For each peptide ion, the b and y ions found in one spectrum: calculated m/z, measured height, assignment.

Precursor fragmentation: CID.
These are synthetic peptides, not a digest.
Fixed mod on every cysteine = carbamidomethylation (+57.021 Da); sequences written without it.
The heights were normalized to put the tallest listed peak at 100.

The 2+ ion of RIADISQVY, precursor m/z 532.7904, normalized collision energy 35
  442.253 [100] (b_8(2+))
  784.431 [34] (b_7)
  883.500 [32] (b_8)
  182.081 [11] (y_1)
  281.150 [10] (y_2)
  569.341 [9] (b_5)
  392.719 [7] (b_7(2+))
  496.240 [6] (y_4)
  656.373 [3] (b_6)
  409.208 [1] (y_3)
  341.230 [1] (b_3)
  456.257 [1] (b_4)
  328.690 [1] (b_6(2+))
  724.351 [1] (y_6)
  609.324 [1] (y_5)
  795.388 [1] (y_7)
  270.192 [1] (b_2)
  285.174 [1] (b_5(2+))

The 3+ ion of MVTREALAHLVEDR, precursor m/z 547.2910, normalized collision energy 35
  505.266 [100] (b_9(2+))
  518.257 [94] (y_4)
  733.377 [82] (b_13(2+))
  872.466 [80] (b_8)
  631.341 [79] (y_5)
  561.808 [43] (b_10(2+))
  384.704 [37] (y_6(2+))
  705.378 [28] (y_12(2+))
  611.342 [22] (b_11(2+))
  419.188 [20] (y_3)
  675.864 [19] (b_12(2+))
  175.119 [19] (y_1)
  801.429 [19] (b_7)
  290.146 [16] (y_2)
  512.283 [15] (y_9(2+))
  768.400 [14] (y_6)
  688.345 [12] (b_6)
  617.308 [12] (b_5)
  420.222 [10] (y_7(2+))
  754.913 [6] (y_13(2+))
  488.265 [6] (b_4)
  1009.525 [5] (b_9)
  401.218 [4] (b_7(2+))
  839.437 [4] (y_7)
  476.764 [3] (y_8(2+))
  576.804 [3] (y_10(2+))
  436.737 [3] (b_8(2+))
  231.116 [2] (b_2)
  332.164 [2] (b_3)
  316.174 [1] (y_5(2+))
  952.521 [1] (y_8)
  309.157 [1] (b_5(2+))
  210.098 [1] (y_3(2+))
  1122.609 [1] (b_10)
  1152.601 [1] (y_10)

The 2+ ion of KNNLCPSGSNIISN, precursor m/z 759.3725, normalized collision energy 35
  888.442 [100] (y_9)
  630.303 [92] (b_5)
  693.346 [76] (b_13(2+))
  1298.652 [49] (b_12)
  727.356 [33] (b_6)
  649.830 [32] (b_12(2+))
  1185.568 [30] (b_11)
  1048.473 [29] (y_10)
  814.388 [11] (b_7)
  704.357 [11] (y_7)
  593.288 [10] (b_11(2+))
  333.177 [10] (y_3)
  647.336 [9] (y_6)
  470.272 [8] (b_4)
  1161.557 [5] (y_11)
  871.409 [5] (b_8)
  958.441 [4] (b_9)
  560.304 [3] (y_5)
  446.261 [2] (y_4)
  357.188 [2] (b_3)
  243.145 [2] (b_2)

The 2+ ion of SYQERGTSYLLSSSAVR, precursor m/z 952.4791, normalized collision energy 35
  698.881 [100] (y_13(2+))
  1240.653 [66] (y_12)
  909.406 [65] (b_8)
  1729.839 [45] (b_16)
  606.321 [41] (y_6)
  1185.553 [38] (b_10)
  832.489 [33] (y_8)
  719.405 [25] (y_7)
  1298.638 [25] (b_11)
  1183.632 [24] (y_11)
  1082.584 [20] (y_10)
  664.305 [20] (b_5)
  995.552 [16] (y_9)
  827.431 [14] (y_15(2+))
  593.280 [14] (b_10(2+))
  763.402 [14] (y_14(2+))
  822.374 [13] (b_7)
  1072.469 [13] (b_9)
  519.289 [13] (y_5)
  693.338 [13] (b_12(2+))
  508.204 [11] (b_4)
  592.320 [10] (y_11(2+))
  379.161 [10] (b_3)
  1385.670 [9] (b_12)
  1630.771 [7] (b_15)
  649.822 [7] (b_11(2+))
  1472.702 [6] (b_13)
  432.257 [6] (y_4)
  780.370 [6] (b_14(2+))
  865.423 [6] (b_16(2+))
  1559.734 [6] (b_14)
  498.280 [4] (y_9(2+))
  345.224 [4] (y_3)
  1396.754 [3] (y_13)
  721.326 [3] (b_6)
  455.207 [2] (b_8(2+))
  1525.797 [2] (y_14)
  1653.855 [1] (y_15)
  274.187 [1] (y_2)

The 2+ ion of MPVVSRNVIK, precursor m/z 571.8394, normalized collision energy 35
  996.566 [100] (b_9)
  506.319 [100] (y_9(2+))
  883.482 [67] (b_8)
  442.245 [56] (b_8(2+))
  815.510 [42] (y_7)
  716.441 [41] (y_6)
  328.169 [35] (b_3)
  914.578 [32] (y_8)
  457.793 [24] (y_8(2+))
  1011.631 [19] (y_9)
  498.787 [18] (b_9(2+))
  260.197 [12] (y_2)
  392.710 [10] (b_7(2+))
  427.237 [10] (b_4)
  784.413 [10] (b_7)
  629.409 [9] (y_5)
  670.370 [7] (b_6)
  473.308 [6] (y_4)
  229.101 [5] (b_2)
  408.259 [4] (y_7(2+))
  359.265 [2] (y_3)
  315.208 [1] (y_5(2+))
  358.724 [1] (y_6(2+))
  335.689 [1] (b_6(2+))

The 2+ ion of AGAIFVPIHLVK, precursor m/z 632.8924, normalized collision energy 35
  706.461 [100] (y_6)
  952.598 [70] (y_8)
  805.529 [39] (y_7)
  559.324 [34] (b_6)
  460.255 [17] (b_5)
  533.345 [11] (y_9(2+))
  1118.672 [10] (b_11)
  313.187 [9] (b_4)
  1019.604 [8] (b_10)
  568.863 [7] (y_10(2+))
  597.374 [6] (y_11(2+))
  200.103 [5] (b_3)
  496.324 [5] (y_4)
  906.520 [4] (b_9)
  609.408 [4] (y_5)
  769.461 [4] (b_8)
  359.265 [4] (y_3)
  246.181 [3] (y_2)
  476.803 [3] (y_8(2+))
  1065.682 [2] (y_9)
  403.268 [2] (y_7(2+))
  510.305 [1] (b_10(2+))
  353.734 [1] (y_6(2+))
  656.377 [1] (b_7)
  1136.719 [1] (y_10)

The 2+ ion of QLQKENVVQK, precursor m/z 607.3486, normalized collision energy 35
  716.394 [100] (y_6)
  534.296 [75] (b_9(2+))
  972.547 [62] (y_8)
  1067.584 [54] (b_9)
  374.240 [45] (y_3)
  844.489 [37] (y_7)
  498.303 [37] (b_4)
  486.777 [30] (y_8(2+))
  275.171 [27] (y_2)
  627.346 [24] (b_5)
  840.457 [23] (b_7)
  370.208 [21] (b_3)
  1085.631 [19] (y_9)
  741.389 [16] (b_6)
  242.150 [13] (b_2)
  422.748 [11] (y_7(2+))
  420.732 [6] (b_7(2+))
  939.526 [6] (b_8)

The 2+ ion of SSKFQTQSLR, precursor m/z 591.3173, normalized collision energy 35
  879.468 [100] (y_7)
  504.261 [81] (b_9(2+))
  504.285 [81] (y_8(2+))
  732.400 [58] (y_6)
  604.341 [31] (y_5)
  450.235 [23] (b_4)
  547.801 [12] (y_9(2+))
  375.235 [11] (y_3)
  503.294 [9] (y_4)
  578.293 [8] (b_5)
  1007.516 [8] (b_9)
  1007.563 [8] (y_8)
  303.166 [6] (b_3)
  807.400 [4] (b_7)
  679.341 [3] (b_6)
  175.071 [3] (b_2)
  175.119 [3] (y_1)
  288.203 [2] (y_2)
  894.432 [1] (b_8)
  404.203 [1] (b_7(2+))
  440.238 [1] (y_7(2+))
  340.174 [1] (b_6(2+))
  289.650 [1] (b_5(2+))

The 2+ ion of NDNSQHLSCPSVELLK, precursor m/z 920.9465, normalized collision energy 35
  785.477 [100] (y_7)
  1032.539 [94] (y_9)
  806.412 [67] (y_14(2+))
  1282.682 [55] (y_11)
  809.354 [49] (b_7)
  1145.623 [46] (y_10)
  1056.416 [34] (b_9)
  945.507 [26] (y_8)
  896.386 [25] (b_8)
  696.270 [24] (b_6)
  791.352 [17] (b_14(2+))
  1468.612 [16] (b_13)
  847.894 [15] (b_15(2+))
  1581.696 [15] (b_14)
  734.810 [15] (b_13(2+))
  1339.570 [14] (b_12)
  502.324 [12] (y_4)
  1694.780 [12] (b_15)
  749.390 [10] (y_13(2+))
  373.281 [9] (y_3)
  863.925 [8] (y_15(2+))
  1240.501 [7] (b_11)
  577.238 [7] (b_10(2+))
  641.845 [5] (y_11(2+))
  688.424 [5] (y_6)
  601.392 [5] (y_5)
  559.211 [4] (b_5)
  431.152 [4] (b_4)
  1497.773 [3] (y_13)
  670.288 [3] (b_12(2+))
  573.315 [3] (y_10(2+))
  1410.741 [3] (y_12)
  620.754 [3] (b_11(2+))
  1153.469 [3] (b_10)
  344.120 [2] (b_3)
  260.197 [1] (y_2)
  473.257 [1] (y_8(2+))
  1611.816 [1] (y_14)
  516.773 [1] (y_9(2+))

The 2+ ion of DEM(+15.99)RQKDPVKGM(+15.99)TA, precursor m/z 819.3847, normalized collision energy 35
  919.394 [100] (b_7)
  719.376 [85] (y_7)
  761.871 [35] (y_13(2+))
  622.309 [23] (b_10(2+))
  622.323 [23] (y_6)
  697.350 [21] (y_12(2+))
  804.367 [16] (b_6)
  523.254 [14] (y_5)
  1115.515 [12] (b_9)
  774.861 [12] (b_13(2+))
  1090.556 [5] (y_10)
  834.403 [3] (y_8)
  360.191 [3] (y_7(2+))
  460.201 [2] (b_7(2+))
  676.272 [2] (b_5)
  1243.610 [2] (b_10)
  962.498 [2] (y_9)
  724.337 [1] (b_12(2+))
  548.213 [1] (b_4)
  558.261 [1] (b_9(2+))